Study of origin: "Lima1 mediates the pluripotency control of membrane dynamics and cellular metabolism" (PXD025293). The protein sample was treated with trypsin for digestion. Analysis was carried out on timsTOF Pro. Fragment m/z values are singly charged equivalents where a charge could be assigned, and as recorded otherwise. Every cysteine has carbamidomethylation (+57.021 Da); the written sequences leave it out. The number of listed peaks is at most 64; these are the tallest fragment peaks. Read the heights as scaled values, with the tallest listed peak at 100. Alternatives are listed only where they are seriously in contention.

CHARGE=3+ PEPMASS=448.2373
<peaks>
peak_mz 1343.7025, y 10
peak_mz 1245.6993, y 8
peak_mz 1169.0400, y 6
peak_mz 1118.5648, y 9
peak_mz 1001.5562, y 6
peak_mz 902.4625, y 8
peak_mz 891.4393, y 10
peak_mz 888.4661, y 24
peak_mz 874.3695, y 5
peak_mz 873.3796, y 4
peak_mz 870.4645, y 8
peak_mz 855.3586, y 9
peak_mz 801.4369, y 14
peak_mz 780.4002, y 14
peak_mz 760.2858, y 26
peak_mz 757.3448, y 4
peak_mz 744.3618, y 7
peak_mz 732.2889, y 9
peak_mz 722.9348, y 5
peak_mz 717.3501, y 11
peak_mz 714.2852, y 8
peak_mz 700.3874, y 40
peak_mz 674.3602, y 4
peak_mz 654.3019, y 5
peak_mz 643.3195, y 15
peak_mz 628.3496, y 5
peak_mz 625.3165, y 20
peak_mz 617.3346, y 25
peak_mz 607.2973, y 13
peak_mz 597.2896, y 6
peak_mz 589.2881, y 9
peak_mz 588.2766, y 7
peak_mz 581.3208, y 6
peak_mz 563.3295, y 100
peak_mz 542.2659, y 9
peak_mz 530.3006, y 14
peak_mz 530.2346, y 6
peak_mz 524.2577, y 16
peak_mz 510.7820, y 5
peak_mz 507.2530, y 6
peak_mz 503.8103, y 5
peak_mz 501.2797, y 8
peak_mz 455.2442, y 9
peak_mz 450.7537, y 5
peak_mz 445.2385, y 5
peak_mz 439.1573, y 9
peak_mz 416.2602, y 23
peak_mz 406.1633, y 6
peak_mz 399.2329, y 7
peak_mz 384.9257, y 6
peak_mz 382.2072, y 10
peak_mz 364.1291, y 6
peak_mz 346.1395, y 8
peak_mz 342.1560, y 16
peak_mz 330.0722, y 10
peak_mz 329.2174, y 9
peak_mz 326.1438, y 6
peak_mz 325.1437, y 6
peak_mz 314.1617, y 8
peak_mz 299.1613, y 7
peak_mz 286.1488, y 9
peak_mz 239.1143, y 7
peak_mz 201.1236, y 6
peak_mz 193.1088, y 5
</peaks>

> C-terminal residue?
Arginine [R].

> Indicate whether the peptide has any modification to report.
Nope.

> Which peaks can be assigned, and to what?
y4 563.3295
y5 700.3874
y7 888.4661
y3 416.2602
b5-H2O 524.2577
b3 342.1560
b6 643.3195
y6 801.4369
b4 455.2442
b5 542.2659
y2-NH3 286.1488
a3 314.1617
y7-H2O 870.4645
y8++ 501.2797
y3-NH3 399.2329
internal-TH 239.1143
internal-STH 326.1438
internal-IS 201.1236
y8 1001.5562

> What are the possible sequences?
- HGFISTHFLQR - near certain

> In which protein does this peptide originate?
Nuclear receptor coactivator 3 (Ncoa3, O09000), residues 359 to 369.

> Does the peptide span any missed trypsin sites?
It has none.